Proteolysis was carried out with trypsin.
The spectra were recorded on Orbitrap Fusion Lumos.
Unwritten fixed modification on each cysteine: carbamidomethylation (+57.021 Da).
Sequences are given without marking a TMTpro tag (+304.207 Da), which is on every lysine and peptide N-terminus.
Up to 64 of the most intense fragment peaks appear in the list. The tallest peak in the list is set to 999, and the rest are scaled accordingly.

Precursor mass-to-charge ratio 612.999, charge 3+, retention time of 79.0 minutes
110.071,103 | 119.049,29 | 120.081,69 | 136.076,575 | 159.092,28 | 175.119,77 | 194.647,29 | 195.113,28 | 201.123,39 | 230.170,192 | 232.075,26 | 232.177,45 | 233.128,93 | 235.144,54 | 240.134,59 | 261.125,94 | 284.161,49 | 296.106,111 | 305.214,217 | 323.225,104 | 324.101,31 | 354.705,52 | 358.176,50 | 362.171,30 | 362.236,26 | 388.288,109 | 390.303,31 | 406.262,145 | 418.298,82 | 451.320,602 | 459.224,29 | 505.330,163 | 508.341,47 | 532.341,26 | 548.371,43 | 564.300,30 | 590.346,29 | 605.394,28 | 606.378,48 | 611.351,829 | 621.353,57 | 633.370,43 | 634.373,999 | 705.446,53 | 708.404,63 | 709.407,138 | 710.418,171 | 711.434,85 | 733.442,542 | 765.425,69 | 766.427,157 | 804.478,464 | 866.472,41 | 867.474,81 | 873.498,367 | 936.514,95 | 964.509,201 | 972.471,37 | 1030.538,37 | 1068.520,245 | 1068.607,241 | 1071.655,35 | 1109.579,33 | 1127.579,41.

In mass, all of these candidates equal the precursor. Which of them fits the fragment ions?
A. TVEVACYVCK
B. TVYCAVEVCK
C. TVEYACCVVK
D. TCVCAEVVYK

Option A: TVEVACYVCK.

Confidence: secure
Labelled peaks:
634.373 b3+
611.351 y2+
451.320 y1+
136.076 imm(Y)
733.442 b4+
804.478 b5+
305.214 intact tag
964.509 b6+
710.418 y3+
505.330 b2+
406.262 b1+
296.106 internal-CY-CO
936.514 a6+
705.446 a4+
606.378 a3+
1127.579 b7+
324.101 internal-CY
232.075 internal-AC